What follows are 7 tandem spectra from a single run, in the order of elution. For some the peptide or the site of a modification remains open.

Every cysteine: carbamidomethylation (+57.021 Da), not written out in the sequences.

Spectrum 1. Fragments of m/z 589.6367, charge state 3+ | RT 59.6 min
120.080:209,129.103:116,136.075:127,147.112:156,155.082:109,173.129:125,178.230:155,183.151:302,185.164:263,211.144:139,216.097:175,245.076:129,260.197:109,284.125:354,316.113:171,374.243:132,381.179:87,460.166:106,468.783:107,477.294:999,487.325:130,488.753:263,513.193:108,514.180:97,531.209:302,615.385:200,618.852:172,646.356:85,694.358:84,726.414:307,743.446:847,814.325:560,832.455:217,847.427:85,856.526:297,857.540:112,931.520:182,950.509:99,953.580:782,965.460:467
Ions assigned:
147.112 y1 +K
260.197 y2 +L
374.243 y3 +N
487.325 y4 +L
615.385 y5 +Q
743.446 y6 +Q
856.526 y7 +I
953.580 y8 +P
477.294 y8++
618.852 y11++ +PGE
216.097 b2 +SQ
460.166 b4 +DE
531.209 b5 +A
814.325 b8 +PGE
129.103 y1-H2O
726.414 y6-NH3
468.783 y8-NH3++
513.193 b5-H2O
514.180 b5-NH3
155.082 PG internal
183.151 PI-CO internal
211.144 PI internal
245.076 DE internal
284.125 PGE internal
316.113 DEA internal
381.179 PGEP internal
What it could be:
* SQDEAPGEPIQQLNLK: firm

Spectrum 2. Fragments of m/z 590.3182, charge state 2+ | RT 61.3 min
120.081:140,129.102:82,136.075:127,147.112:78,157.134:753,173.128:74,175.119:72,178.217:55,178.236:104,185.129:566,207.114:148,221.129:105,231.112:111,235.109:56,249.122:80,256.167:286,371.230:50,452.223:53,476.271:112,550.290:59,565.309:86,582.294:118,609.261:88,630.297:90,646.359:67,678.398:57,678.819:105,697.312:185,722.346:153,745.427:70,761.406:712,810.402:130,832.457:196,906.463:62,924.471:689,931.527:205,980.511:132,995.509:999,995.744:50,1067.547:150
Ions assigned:
147.112 y1 +K
476.271 y4 +SEL
761.406 y7 +GDI
924.471 y8 +Y
995.509 y9 +A
185.129 b2 +AL
256.167 b3 +A
129.102 y1-H2O
371.230 y3-H2O
906.463 y8-H2O
157.134 a2
207.114 AY-CO internal
235.109 AY internal
136.075 imm Y
What it could be:
* ALAYGDISELK: firm

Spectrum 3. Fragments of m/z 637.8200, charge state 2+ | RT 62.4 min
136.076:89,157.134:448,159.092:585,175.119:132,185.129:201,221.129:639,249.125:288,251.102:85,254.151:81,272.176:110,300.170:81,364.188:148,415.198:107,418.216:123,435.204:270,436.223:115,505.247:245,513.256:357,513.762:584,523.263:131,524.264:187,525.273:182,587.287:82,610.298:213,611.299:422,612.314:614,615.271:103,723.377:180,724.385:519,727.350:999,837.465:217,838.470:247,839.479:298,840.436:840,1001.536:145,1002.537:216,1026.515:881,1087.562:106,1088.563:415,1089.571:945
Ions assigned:
175.119 y1 +R
513.256 y4 +SHN
727.350 y6 +DV
840.436 y7 +L
1026.515 y8 +W
513.762 y8++
249.125 b2 +TF
435.204 b3 +W
505.247 y8-NH3++
221.129 a2
272.176 WL-CO internal
300.170 WL internal
415.198 WLD internal
159.092 imm W
What it could be:
* TFWLDVSHNR: firm

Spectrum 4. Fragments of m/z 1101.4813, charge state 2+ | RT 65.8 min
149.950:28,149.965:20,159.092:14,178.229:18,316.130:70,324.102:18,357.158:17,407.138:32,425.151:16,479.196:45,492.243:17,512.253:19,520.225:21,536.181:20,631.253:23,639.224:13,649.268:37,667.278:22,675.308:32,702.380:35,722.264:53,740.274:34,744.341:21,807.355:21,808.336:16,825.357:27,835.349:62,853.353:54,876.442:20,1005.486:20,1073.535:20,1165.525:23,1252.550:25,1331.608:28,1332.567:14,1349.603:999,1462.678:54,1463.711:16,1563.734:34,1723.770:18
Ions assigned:
492.243 y4
702.380 y6 +PL
876.442 y8 +SS
1005.486 y9 +E
1165.525 y10 +C
1252.550 y11 +S
1349.603 y12 +P
675.308 y12++
1462.678 y13 +I
1563.734 y14 +T
1723.770 y15 +C
316.130 b2 +WE
479.196 b3 +Y
639.224 b4 +C
740.274 b5 +T
853.353 b6 +I
1332.567 y12-NH3
722.264 b5-H2O
835.349 b6-H2O
825.357 a6
324.102 YC internal
407.138 YCT-H2O internal
425.151 YCT internal
159.092 imm W
What it could be:
* WEYCTIPSCESSPLSTER: firm

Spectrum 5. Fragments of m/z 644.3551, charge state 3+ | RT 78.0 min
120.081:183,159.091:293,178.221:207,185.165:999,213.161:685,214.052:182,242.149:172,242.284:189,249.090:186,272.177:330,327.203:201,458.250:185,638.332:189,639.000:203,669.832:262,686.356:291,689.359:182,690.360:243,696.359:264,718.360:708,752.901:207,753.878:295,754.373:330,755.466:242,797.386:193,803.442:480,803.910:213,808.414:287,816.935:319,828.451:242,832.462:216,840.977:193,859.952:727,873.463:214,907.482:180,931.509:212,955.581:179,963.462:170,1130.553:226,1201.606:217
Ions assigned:
797.386 y6
1130.553 y9 +GYI
1201.606 y10 +A
669.832 y11++ +H
718.360 y12++ +P
753.878 y13++ +A
859.952 y15++ +LV
213.161 b2 +LV
686.356 y12-CH4SO++
185.165 a2
120.081 imm F
754.373 y13++ M+1
What it could be:
* LVLVAPHAGYIFIQM[Oxidation]DK: good

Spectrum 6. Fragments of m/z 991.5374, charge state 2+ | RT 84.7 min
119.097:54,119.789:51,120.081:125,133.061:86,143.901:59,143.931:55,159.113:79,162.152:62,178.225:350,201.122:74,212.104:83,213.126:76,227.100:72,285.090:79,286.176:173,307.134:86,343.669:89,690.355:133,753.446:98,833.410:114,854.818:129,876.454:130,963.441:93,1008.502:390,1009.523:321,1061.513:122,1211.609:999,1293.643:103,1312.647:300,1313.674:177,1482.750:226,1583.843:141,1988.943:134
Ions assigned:
1211.609 y10
1312.647 y11 +T
1482.750 y13 +GL
286.176 b3 +TAL
753.446 b8-H2O
What it could be:
* TALLTGLTPGTYYQLDVR: tentative

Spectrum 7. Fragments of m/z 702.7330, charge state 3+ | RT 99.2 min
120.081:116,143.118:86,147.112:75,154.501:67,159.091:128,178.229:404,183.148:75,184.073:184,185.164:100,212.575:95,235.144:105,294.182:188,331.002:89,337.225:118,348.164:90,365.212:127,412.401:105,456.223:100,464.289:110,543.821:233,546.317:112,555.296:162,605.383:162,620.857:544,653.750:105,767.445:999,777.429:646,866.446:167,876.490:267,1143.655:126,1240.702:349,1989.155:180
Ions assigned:
605.383 y5
777.429 y7 +GD
876.490 y8 +V
543.821 y10++ +PL
1143.655 y11 +G
1240.702 y12 +P
620.857 y12++
767.445 y15++ +PPV
555.296 b5-H2O
294.182 PPV internal
464.289 PGPLV internal
120.081 imm F
159.091 imm W
What it could be:
* VSWSLPPVPGPLVGDGFLLR: good

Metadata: Digestion of the proteins employed trypsin. Mass spectrometer Orbitrap Fusion Lumos, fragmentation HCD.